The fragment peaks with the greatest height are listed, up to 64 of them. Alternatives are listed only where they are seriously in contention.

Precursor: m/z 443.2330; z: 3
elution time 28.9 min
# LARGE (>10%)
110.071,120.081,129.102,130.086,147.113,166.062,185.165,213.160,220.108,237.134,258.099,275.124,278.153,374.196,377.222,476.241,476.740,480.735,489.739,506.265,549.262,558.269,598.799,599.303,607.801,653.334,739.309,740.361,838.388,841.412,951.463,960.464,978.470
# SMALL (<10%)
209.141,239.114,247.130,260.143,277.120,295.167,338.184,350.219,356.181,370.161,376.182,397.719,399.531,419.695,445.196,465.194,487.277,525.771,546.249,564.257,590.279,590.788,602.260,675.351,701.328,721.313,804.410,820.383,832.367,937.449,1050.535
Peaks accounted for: immonium H (110.071); immonium F (120.081); y1-H2O (129.102); y1-NH3 (130.086); y1 (147.113); a2 (185.165); internal VH-CO (209.141); b2 (213.160); internal VH (237.134); internal HT (239.114); internal HH-CO (247.130); y2-H2O (260.143); internal HH (275.124); internal FE (277.120); y2 (278.153); b6^2 (338.184); b3 (350.219); internal VHH (374.196); y3 (377.222); internal TSFE (465.194); b8^2 (476.241); b8^2 isotope (476.740); y8-H2O^2 (480.735); b4 (487.277); y8^2 (489.739); y4 (506.265); b9^2 (525.771); y9-H2O^2 (549.262); y9^2 (558.269); y10-H2O^2 (598.799); y10-H2O^2 isotope (599.303); y10^2 (607.801); y5 (653.334); b6 (675.351); y6 (740.361); b7-H2O (804.410); y7 (841.412); b8 (951.463); y8-H2O (960.464); y8 (978.470); b9 (1050.535)
Ranked matches:
1. IVHHTSFEVMK (prob. 0.99)
Chemical formula: C60H94N16O16S
Calculated mass: 1326.6754 Da
Precursor mass error: +1.3 ppm
Matched intensity: 84%
Taxon: Rattus norvegicus
Stretches of unproven order: none

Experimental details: The sample comes from Rattus norvegicus. Recorded for this sample: strain: BXH6 recombinant inbred; material: liver; genotype: Tuft1 nonsense mutant. enzyme=trypsin. Instrument: Orbitrap Exploris 480; fragmentation: HCD.